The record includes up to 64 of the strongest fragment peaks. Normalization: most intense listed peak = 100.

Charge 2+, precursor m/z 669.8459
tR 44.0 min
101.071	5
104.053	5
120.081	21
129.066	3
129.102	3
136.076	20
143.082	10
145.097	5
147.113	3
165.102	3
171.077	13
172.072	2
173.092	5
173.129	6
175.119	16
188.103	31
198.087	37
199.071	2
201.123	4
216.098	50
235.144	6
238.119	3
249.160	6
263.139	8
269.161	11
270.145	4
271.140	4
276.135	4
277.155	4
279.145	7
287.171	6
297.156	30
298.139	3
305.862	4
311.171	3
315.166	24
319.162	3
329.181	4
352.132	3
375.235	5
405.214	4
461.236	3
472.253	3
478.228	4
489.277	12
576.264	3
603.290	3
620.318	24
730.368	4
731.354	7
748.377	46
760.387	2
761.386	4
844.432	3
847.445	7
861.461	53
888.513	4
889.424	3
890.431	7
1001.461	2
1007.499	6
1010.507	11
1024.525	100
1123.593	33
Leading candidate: NTVYLQMNSLR, 0.99
Mods: none
Molecular formula: C57H95N17O18S
Bond coverage: 8 of 10
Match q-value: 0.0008
Protein: Immunoglobulin alpha-2 heavy chain (P0DOX2)
Protein positions: 76-86
Protein's organism: Homo sapiens
Measured neutral mass: 1337.677 Da
Residues whose order the peaks leave open: N1-T2, S9-L10
Fragment matches: 175.119 [y1], 375.235 [y3], 489.277 [y4], 620.318 [y5], 748.377 [y6], 861.461 [y7], 1024.525 [y8], 1123.593 [y9], 216.098 [b2], 315.166 [b3], 478.228 [b4], 472.253 [y4-NH3], 603.290 [y5-NH3], 730.368 [y6-H2O], 731.354 [y6-NH3], 844.432 [y7-NH3], 1007.499 [y8-NH3], 198.087 [b2-H2O], 199.071 [b2-NH3], 297.156 [b3-H2O], 298.139 [b3-NH3], 188.103 [a2], 287.171 [a3], 173.129 [int TV-CO], 201.123 [int TV], 235.144 [int VY-CO], 249.160 [int YL-CO], 263.139 [int VY], 277.155 [int YL], 405.214 [int YLQ], 101.071 [imm Q], 104.053 [imm M], 136.076 [imm Y]
Further peaks fit a co-eluting peptide: TAFQEALDAAGDK, charge 2, m/z 668.82; its peaks: 147.113 [y1], 173.092 [b2], 319.162 [y3], 461.236 [y5], 576.264 [y6], 760.387 [y8], 761.386 [b7], 889.424 [y9]

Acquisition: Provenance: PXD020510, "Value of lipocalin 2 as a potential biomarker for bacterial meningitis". The sample was sourced from Homo sapiens. Sample details: material: cerebrospinal fluid. The proteins were cleaved with trypsin. Source instrument: Q Exactive HF.